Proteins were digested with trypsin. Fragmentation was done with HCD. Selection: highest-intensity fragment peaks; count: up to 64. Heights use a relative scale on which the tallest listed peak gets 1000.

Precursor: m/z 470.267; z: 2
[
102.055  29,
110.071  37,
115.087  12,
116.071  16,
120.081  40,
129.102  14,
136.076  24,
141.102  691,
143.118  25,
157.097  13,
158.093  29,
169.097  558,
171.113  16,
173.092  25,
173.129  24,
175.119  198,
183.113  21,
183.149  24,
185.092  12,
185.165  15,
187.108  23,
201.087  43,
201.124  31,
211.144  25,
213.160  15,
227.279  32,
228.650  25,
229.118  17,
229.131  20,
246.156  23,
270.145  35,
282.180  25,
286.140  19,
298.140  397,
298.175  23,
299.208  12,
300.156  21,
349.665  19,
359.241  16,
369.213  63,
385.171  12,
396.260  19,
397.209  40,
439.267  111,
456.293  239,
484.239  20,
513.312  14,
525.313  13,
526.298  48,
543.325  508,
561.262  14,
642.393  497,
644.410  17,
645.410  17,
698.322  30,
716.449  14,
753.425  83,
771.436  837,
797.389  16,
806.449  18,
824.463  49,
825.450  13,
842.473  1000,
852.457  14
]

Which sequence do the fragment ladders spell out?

The precursor sits at m/z 470.267 with charge 2+, so the neutral mass is 938.519 Da.

y series | from C-terminus | start H2O + H+ (19.018):
y1 175.119: +156.101 = R
y2 246.156: +71.037 = A
y3 359.241: +113.085 = L/I
y4 456.293: +97.052 = P
y5 543.325: +87.032 = S
y6 642.393: +99.068 = V
y7 771.436: +129.043 = E
y8 842.473: +71.037 = A
Difference between MH+ and the last y ion: 97.05 = P

Start at 1.007 (a proton) and follow the b series from the N-terminus:
b2 169.097: +168.090 = a gap consistent with A + P
b3 298.140: +129.043 = E
b4 397.209: +99.069 = V
b5 484.239: +87.030 = S

The matched peptide is PAEVSPLAR, calculated mass 938.519 Da. The steps do not tell L from I, so the letters chosen there are not shown by the ladders.

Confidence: near certain, 99%
Explained peaks: {"y8": 842.473, "y7": 771.436, "a2": 141.102, "b2": 169.097, "y5": 543.325, "y6": 642.393, "b3": 298.140, "y4": 456.293, "y1": 175.119, "y4-NH3": 439.267, "y7-H2O": 753.425, "a4": 369.213, "y8-H2O": 824.463, "y5-NH3": 526.298, "internal AE": 201.087, "b4": 397.209, "a3": 270.145, "internal EV-CO": 201.124, "y1-NH3": 158.093, "imm(E)": 102.055, "internal AE-CO": 173.092, "internal PLA": 282.180, "y4²⁺": 228.650, "internal PL": 211.144, "internal PL-CO": 183.149, "internal VS": 187.108, "internal SPL": 298.175, "y2": 246.156, "internal AEV": 300.156, "b5": 484.239, "y2-NH3": 229.131, "internal EV": 229.118, "y3": 359.241, "internal SP-CO": 157.097, "y8-NH3": 825.450, "y5-H2O": 525.313, "internal SP": 185.092}